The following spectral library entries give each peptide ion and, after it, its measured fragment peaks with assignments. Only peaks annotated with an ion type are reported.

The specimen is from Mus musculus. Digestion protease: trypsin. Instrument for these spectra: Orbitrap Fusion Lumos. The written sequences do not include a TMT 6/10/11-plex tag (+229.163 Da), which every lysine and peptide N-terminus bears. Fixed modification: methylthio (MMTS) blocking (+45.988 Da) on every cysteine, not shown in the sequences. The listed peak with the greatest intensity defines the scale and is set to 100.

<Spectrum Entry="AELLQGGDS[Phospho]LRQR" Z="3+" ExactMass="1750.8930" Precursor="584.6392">
<productMz>101.071 175.119 230.143 230.170 286.685 301.207 303.177 321.196 402.255 430.250 435.731 442.252 499.761 515.339 543.334 551.980 612.845 628.423 656.419 676.380 677.366 784.477 813.432 870.455 1013.545 1082.568</productMz>
<rel>1.43 4.30 1.67 7.60 3.85 2.51 1.85 6.12 1.45 9.30 2.60 1.04 2.47 2.44 20.25 100.00 1.35 2.21 11.77 1.59 1.91 2.76 1.28 3.49 3.05 1.09</rel>
<annotation>"imm(Q)" "y1" "y3++" "intact tag" "y4++" "b1" "y2" "y5-H3PO4++" "a2" "b2" "y8-H3PO4++" "y3-NH3" "y9-H3PO4++" "a3" "b3" "precursor-H3PO4+++" "y11-H3PO4++" "a4" "b4" "b11-H3PO4++" "y12-H3PO4++" "b5" "y7-H3PO4" "y8-H3PO4" "b8" "b9-H3PO4"</annotation>
</Spectrum>
Chance of being right: 99%

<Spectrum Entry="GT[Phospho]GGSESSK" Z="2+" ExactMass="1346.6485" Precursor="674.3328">
<productMz>230.170 287.191 370.228 376.275 463.307 468.205 550.339 625.343 665.326 679.381 700.347 766.415 823.435 862.443 880.456 963.493</productMz>
<rel>9.70 2.47 16.03 2.37 2.17 3.81 3.95 100.00 9.28 1.79 1.58 1.49 1.36 1.14 16.99 1.84</rel>
<annotation>"intact tag" "b1" "b2-H3PO4" "y1" "y2" "b2" "y3" "precursor-H3PO4++" "precursor-H2O++" "y4" "b6-H3PO4" "y5" "y6" "y7-H2O" "y7" "y8-H3PO4"</annotation>
</Spectrum>
Chance of being right: 99%